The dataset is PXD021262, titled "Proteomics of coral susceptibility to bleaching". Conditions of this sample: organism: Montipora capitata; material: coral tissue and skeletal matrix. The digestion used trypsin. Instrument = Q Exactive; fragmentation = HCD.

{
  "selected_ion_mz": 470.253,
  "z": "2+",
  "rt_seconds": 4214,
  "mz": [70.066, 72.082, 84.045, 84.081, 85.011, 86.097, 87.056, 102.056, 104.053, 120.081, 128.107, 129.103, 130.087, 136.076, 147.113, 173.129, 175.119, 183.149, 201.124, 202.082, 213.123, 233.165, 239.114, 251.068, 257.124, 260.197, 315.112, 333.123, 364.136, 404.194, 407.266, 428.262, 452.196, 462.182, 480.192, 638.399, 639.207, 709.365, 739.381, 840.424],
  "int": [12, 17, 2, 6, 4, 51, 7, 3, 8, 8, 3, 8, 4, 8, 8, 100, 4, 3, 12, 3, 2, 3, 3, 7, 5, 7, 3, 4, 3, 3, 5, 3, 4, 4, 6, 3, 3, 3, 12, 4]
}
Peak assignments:
147.113	y1
260.197	y2
407.266	y3
739.381	y7
201.124	b2
129.103	y1-H2O
130.087	y1-NH3
173.129	a2
202.082	internal GGS
333.123	internal GGSM
84.081	imm K-NH3
86.097	imm L/I
104.053	imm M
120.081	imm F
Shortlist: {"SLGGSMFIK": "strong"}
Mods: none
Formula: C42H70N10O12S
Calculated mass: 938.4895 Da
Explained intensity: 66%
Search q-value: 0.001
Precursor neutral mass: 938.491 Da
Order not shown by the fragments: S1-L2, G3-M6